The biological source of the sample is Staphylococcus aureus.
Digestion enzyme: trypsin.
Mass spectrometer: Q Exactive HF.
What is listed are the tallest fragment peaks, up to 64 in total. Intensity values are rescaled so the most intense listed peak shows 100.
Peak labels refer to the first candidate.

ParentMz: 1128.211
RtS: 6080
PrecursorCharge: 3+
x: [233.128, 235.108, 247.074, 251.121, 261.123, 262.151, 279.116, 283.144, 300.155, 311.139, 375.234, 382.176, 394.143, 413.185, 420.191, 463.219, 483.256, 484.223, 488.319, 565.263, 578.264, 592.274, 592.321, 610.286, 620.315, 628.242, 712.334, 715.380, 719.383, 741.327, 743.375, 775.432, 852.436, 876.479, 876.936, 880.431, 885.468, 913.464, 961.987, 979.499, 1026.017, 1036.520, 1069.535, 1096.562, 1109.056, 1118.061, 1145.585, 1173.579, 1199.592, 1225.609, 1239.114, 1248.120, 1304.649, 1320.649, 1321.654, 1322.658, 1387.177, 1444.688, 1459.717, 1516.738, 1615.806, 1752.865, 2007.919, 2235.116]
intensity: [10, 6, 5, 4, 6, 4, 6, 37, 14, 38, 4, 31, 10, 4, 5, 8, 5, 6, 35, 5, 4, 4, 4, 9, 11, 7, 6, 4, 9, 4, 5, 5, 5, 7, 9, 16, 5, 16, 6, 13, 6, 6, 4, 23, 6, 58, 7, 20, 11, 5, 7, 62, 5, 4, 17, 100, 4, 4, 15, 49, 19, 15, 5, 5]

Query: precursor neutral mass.
Taking the proton mass 1.00728 off the m/z and then multiplying by 3 gives 3381.611 Da.

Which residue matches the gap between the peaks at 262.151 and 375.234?
Gap of 113.083 observed, consistent with residue mass 113.084 for leucine or isoleucine (L/I).

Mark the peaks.
1322.658,y12
1248.120,y24^2
1118.061,y22^2
1516.738,y14
311.139,b2
283.144,a2
488.319,y4
382.176,b3
1096.562,y10
1615.806,y15
1321.654,y25^2
1752.865,y16
1459.717,y13
300.155,int ALD
1199.592,y23^2
233.128,int PY-CO
394.143,int DMF
610.286,b5
876.936,y16^2
463.219,int YALD
876.479,y8
1239.114,y24-H2O^2
1026.017,y20^2
1109.056,y22-H2O^2
279.116,int MF
235.108,int YA
961.987,y18^2
261.123,int PY
483.256,int PSGAGL
247.074,int DM
775.432,y7
1304.649,y12-H2O
2235.116,y22
1225.609,y11
1444.688,y27^2
1387.177,y26^2
262.151,y2
741.327,b6
251.121,int MF-CO
375.234,y3
592.274,b5-H2O
1069.535,y21^2

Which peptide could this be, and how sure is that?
{"FYALDMFPYPSGAGLHVGHPEGYTATDIISR": "99%"}

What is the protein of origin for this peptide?
Leucine--tRNA ligase (leuS, P67512), residues 33 to 63.

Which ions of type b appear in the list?
b2, b3, b5 and b6.